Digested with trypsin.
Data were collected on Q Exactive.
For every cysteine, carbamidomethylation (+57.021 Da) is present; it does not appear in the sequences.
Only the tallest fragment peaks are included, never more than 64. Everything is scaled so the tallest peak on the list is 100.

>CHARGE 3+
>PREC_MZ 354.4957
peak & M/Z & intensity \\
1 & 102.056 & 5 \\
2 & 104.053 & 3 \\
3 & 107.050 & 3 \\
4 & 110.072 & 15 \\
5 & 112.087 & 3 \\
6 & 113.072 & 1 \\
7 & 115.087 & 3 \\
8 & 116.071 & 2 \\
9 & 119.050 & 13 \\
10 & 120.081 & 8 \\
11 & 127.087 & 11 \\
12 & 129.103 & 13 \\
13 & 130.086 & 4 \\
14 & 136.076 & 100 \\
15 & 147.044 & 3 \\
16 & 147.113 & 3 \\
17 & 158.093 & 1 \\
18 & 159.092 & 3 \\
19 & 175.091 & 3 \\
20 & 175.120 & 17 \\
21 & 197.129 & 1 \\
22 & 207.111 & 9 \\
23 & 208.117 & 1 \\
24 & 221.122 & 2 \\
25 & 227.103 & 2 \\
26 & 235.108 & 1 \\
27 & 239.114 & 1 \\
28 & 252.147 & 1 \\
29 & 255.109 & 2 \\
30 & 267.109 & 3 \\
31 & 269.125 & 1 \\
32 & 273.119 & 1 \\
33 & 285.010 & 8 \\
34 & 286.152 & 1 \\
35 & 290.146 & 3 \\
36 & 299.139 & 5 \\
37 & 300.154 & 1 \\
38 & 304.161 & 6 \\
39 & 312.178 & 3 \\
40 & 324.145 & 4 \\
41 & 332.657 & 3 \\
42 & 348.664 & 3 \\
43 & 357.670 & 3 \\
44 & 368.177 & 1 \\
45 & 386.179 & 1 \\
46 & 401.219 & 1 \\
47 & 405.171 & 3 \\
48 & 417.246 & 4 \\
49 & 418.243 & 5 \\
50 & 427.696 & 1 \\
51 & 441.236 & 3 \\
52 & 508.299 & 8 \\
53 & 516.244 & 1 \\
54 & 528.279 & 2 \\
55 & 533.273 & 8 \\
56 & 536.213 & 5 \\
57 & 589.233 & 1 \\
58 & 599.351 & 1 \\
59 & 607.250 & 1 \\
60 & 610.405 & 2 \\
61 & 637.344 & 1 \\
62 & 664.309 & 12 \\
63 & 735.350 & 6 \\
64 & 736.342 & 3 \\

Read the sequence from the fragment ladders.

Given a precursor m/z of 354.4957 and a charge of 3+, the neutral mass equals 1060.465 Da.

y series, C-terminal residue first, counted from water plus a proton (19.018):
y1 147.113: +128.095 = K
y3 418.243: +271.130 = a gap consistent with D + R
y4 533.273: +115.030 = D
y5 664.309: +131.036 = M
y6 735.350: +71.041 = A
Delta (MH+ - last y): 326.12 = tentatively Y + Y

From these steps alone: {326.12}AMD{271.130}K.

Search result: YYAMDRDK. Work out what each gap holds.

YY accounts for the 326.12 gap (calc. 326.127).
RD accounts for the 271.130 gap (calc. 271.128).
The peptide's calculated mass is 1060.465 Da.

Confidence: 99%
Marked peaks:
* 147.113 = y1
* 418.243 = y3
* 533.273 = y4
* 664.309 = y5
* 332.657 = y5²⁺
* 735.350 = y6
* 368.177 = y6²⁺
* 129.103 = y1-H2O
* 130.086 = y1-NH3
* 401.219 = y3-NH3
* 516.244 = y4-NH3
* 324.145 = y5-NH3²⁺
* 299.139 = a2
* 207.111 = internal YA-CO
* 235.108 = internal YA
* 104.053 = imm(M)
* 112.087 = imm(R-NH3)
* 136.076 = imm(Y)
* 208.117 = internal YA-CO 13C